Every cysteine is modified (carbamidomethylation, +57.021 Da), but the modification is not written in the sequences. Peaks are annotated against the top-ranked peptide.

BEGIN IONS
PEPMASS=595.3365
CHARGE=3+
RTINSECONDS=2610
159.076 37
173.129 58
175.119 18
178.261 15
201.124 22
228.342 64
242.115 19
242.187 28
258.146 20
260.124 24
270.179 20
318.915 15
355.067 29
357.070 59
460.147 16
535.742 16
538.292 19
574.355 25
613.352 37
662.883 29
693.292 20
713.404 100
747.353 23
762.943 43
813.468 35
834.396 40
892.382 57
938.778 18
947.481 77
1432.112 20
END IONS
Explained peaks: y5 at 574.355; y11^2+ at 613.352; y12^2+ at 662.883; y13^2+ at 713.404; y14^2+ at 762.943; y15^2+ at 813.468; b2 at 159.076; b3 at 260.124; y2-17 at 258.146; b3-18 at 242.115
Proposed peptides: {"SATVTVSDKAHILSVQK": 0.90}
Chemical formula: C77H134N22O26; Error: +2.1 ppm; Bond coverage: 6 of 16; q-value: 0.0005; Protein match: Type II inositol 1,4,5-trisphosphate 5-phosphatase (Inpp5b, Q8K337); Protein positions: 304-320; Organism: Mus musculus; Neutral mass: 1782.988 Da; Stretches of unproven order: S1-A2, S7-I12, L13-K17

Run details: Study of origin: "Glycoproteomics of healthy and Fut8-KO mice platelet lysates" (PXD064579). The sample was taken from Mus musculus. The study checks by N-glycoproteomics whether knocking out Fut8, the enzyme that adds core fucose, removes core fucosylation from mouse platelet proteins. Platelet lysates from healthy wild-type mice (n = 3) and Fut8 knockout mice (n = 3) were compared. Experimental condition: material: platelet lysate; extract: HILIC glycopeptide enrichment of tryptic peptides. Digestion protease: trypsin. Note that the data were acquired on Orbitrap Exploris 480 with HCD fragmentation.